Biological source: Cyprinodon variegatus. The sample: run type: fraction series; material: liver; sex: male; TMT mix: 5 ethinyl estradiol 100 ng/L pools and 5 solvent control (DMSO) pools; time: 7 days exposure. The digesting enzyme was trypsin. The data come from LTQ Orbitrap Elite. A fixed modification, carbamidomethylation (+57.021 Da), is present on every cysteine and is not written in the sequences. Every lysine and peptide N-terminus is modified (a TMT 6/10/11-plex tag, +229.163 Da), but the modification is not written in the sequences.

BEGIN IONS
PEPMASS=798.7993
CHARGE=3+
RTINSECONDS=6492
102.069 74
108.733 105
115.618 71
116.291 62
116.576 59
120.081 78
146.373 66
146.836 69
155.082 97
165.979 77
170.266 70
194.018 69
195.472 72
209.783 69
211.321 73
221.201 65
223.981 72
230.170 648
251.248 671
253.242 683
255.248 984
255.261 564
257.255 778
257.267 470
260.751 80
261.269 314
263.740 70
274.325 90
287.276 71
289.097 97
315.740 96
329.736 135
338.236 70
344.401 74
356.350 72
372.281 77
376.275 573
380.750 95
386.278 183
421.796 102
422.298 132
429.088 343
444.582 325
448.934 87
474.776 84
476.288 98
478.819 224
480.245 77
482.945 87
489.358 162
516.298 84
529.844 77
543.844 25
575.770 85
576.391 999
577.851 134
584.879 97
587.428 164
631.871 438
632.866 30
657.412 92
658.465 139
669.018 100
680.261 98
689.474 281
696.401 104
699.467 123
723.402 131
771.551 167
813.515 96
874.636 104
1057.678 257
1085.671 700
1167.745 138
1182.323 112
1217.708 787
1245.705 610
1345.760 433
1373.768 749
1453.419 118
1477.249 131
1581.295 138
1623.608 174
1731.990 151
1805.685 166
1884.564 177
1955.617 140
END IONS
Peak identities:
120.081,imm(F)
230.170,intact tag
329.736,b2++
376.275,y1+
386.278,b3++
421.796,b4++
478.819,b5++
489.358,y2+
576.391,y3+
587.428,b1+
658.465,b2+
689.474,y4+
771.551,b3+
1057.678,a6+
1085.671,b6+
1217.708,a7+
1245.705,b7+
1345.760,a8+
1373.768,b8+
Possible sequences: {"KAIANECQANFISIK": "99%"}
Modifications: only the fixed ones
Formula: C98[13C]12H183N24[15N]3O29S
Theoretical neutral mass: 2393.3709 Da
Explained intensity: 40%
Bonds covered: 12 of 14
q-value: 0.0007
Specificity: one end was not made by the enzyme